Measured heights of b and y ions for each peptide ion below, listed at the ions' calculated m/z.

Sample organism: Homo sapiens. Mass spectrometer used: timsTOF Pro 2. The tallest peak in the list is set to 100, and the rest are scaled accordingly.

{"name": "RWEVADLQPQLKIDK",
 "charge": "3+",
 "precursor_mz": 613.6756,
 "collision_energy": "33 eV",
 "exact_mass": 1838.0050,
 "peak_list": [[757.36, 100, "b6"], [841.51, 85, "y7"], [503.32, 65, "y4"], [421.26, 59, "y7²⁺"], [472.23, 51, "b3"], [789.44, 51, "b13²⁺"], [262.14, 49, "y2"], [642.34, 45, "b5"], [616.40, 29, "y5"], [870.45, 15, "b7"], [998.51, 14, "b8"], [571.30, 13, "b4"]]}

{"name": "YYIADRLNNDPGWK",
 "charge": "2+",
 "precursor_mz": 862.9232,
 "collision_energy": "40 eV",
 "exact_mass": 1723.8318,
 "peak_list": [[487.27, 100, "y4"], [602.29, 47, "y5"], [1238.58, 46, "b10"], [390.21, 45, "y3"], [327.13, 43, "b2"], [333.19, 42, "y2"], [895.47, 38, "b7"], [1392.65, 32, "b12"], [1009.51, 24, "b8"], [1099.56, 10, "y9"], [782.38, 8, "b6"], [943.46, 8, "y8"]]}

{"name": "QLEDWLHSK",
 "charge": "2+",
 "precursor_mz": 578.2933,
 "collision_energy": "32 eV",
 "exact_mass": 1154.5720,
 "peak_list": [[914.44, 100, "y7"], [785.39, 73, "y6"], [1027.52, 69, "y8"], [484.29, 66, "y4"], [371.20, 60, "y3"], [371.19, 48, "b3"], [670.37, 38, "y5"], [785.38, 34, "b6"]]}

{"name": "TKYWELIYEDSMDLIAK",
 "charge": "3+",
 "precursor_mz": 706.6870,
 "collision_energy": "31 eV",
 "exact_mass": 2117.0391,
 "peak_list": [[892.44, 100, "y8"], [1184.55, 92, "y10"], [393.21, 88, "b3"], [389.21, 82, "y7²⁺"], [1021.49, 69, "y9"], [690.39, 68, "y6"], [649.32, 62, "y11²⁺"], [708.34, 57, "b5"], [218.15, 54, "y2"], [559.34, 52, "y5"], [777.42, 52, "y7"], [821.42, 52, "b6"], [934.50, 49, "b7"], [331.23, 42, "y3"], [592.78, 39, "y10²⁺"], [444.32, 27, "y4"], [1297.63, 27, "y11"], [411.21, 24, "b6²⁺"], [579.29, 13, "b4"], [1097.57, 11, "b8"]]}

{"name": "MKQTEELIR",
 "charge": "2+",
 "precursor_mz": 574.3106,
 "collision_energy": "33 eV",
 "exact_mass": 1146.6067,
 "peak_list": [[388.20, 100, "b3"], [401.29, 93, "y3"], [288.20, 75, "y2"], [530.33, 70, "y4"], [659.37, 57, "y5"], [888.48, 52, "y7"], [760.42, 12, "y6"], [1016.57, 12, "y8"]]}

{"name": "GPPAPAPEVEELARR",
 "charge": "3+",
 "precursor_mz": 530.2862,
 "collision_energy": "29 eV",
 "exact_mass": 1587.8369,
 "peak_list": [[549.80, 100, "y9²⁺"], [633.84, 99, "y11²⁺"], [717.89, 73, "y13²⁺"], [585.32, 44, "y10²⁺"], [252.13, 26, "b3"], [717.36, 26, "b8"], [1266.68, 24, "y11"], [669.36, 23, "y12²⁺"], [323.17, 20, "b4"], [644.38, 18, "y5"], [402.26, 17, "y3"], [588.31, 15, "b7"], [872.49, 14, "y7"], [436.75, 12, "y7²⁺"], [773.43, 7, "y6"], [1098.59, 6, "y9"], [1337.72, 6, "y12"]]}

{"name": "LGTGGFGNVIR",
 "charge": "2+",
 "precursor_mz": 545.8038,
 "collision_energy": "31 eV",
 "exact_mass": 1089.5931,
 "peak_list": [[558.34, 100, "y5"], [819.45, 84, "y8"], [705.40, 74, "y6"], [533.27, 69, "b6"], [387.27, 66, "y3"], [977.52, 56, "y10"], [288.20, 48, "y2"], [272.16, 46, "b3"], [386.20, 40, "b5"], [329.18, 38, "b4"], [501.31, 34, "y4"], [803.40, 27, "b9"], [762.43, 25, "y7"], [920.49, 13, "y9"], [704.34, 10, "b8"]]}

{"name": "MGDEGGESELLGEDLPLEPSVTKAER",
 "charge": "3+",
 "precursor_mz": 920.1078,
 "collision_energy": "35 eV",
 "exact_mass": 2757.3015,
 "peak_list": [[1163.59, 100, "y22²⁺"], [1285.63, 76, "y24²⁺"], [934.01, 61, "y17²⁺"], [1228.11, 61, "y23²⁺"], [490.16, 57, "b5"], [613.84, 51, "y11²⁺"], [998.53, 51, "y18²⁺"], [1042.05, 51, "y19²⁺"], [1226.67, 51, "y11"], [820.93, 47, "y15²⁺"], [444.25, 46, "y8²⁺"], [1106.57, 35, "y20²⁺"], [792.42, 33, "y14²⁺"], [1118.47, 17, "b11"]]}

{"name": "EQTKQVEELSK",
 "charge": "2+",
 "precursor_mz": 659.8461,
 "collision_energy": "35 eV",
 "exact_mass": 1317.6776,
 "peak_list": [[347.23, 100, "y3"], [843.42, 89, "b7"], [1085.55, 81, "b9"], [615.31, 73, "b5"], [487.25, 61, "b4"], [704.38, 61, "y6"], [605.31, 52, "y5"], [476.27, 44, "y4"], [234.14, 39, "y2"], [258.11, 39, "b2"], [1061.58, 37, "y9"], [714.38, 34, "b6"], [832.44, 34, "y7"], [960.54, 21, "y8"], [972.46, 21, "b8"], [1172.58, 18, "b10"]]}

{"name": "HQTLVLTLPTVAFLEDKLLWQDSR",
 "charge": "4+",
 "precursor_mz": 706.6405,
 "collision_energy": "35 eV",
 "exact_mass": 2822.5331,
 "peak_list": [[579.32, 100, "b5"], [480.26, 59, "b4"], [367.17, 55, "b3"], [692.41, 48, "b6"], [691.32, 43, "y5"], [523.29, 39, "y8²⁺"], [793.46, 39, "b7"], [810.92, 37, "y13²⁺"], [266.12, 36, "b2"], [804.40, 36, "y6"], [959.51, 35, "y16²⁺"], [505.24, 34, "y4"], [701.87, 34, "y11²⁺"], [502.30, 33, "b9²⁺"], [860.46, 33, "y14²⁺"], [1402.73, 25, "y11"], [1549.80, 21, "y12"], [377.18, 20, "y3"], [775.40, 20, "y12²⁺"], [1045.58, 20, "y8"], [580.81, 19, "y9²⁺"], [1160.61, 19, "y9"], [906.54, 18, "b8"], [262.15, 17, "y2"], [1289.65, 16, "y10"], [910.98, 9, "y15²⁺"], [917.48, 9, "y7"], [1016.05, 9, "y17²⁺"]]}

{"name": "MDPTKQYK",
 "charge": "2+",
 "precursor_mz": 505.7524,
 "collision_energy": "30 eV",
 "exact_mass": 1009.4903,
 "peak_list": [[667.38, 100, "y5"], [764.43, 92, "y6"], [438.23, 75, "y3"], [566.33, 69, "y4"], [310.18, 32, "y2"], [573.27, 28, "b5"], [879.46, 23, "y7"]]}

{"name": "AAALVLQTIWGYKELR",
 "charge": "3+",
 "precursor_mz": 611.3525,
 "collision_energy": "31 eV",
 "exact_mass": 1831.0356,
 "peak_list": [[765.43, 100, "y6"], [214.12, 80, "b3"], [951.50, 66, "y7"], [288.20, 58, "y2"], [703.89, 46, "y11²⁺"], [1064.59, 45, "y8"], [327.20, 43, "b4"], [1293.69, 34, "y10"], [417.25, 33, "y3"], [545.34, 32, "y4"], [708.41, 32, "y5"], [647.35, 27, "y10²⁺"], [426.27, 26, "b5"], [476.26, 26, "y7²⁺"], [753.43, 25, "y12²⁺"], [1165.64, 25, "y9"], [1067.62, 23, "b10"], [583.32, 21, "y9²⁺"], [809.97, 11, "y13²⁺"]]}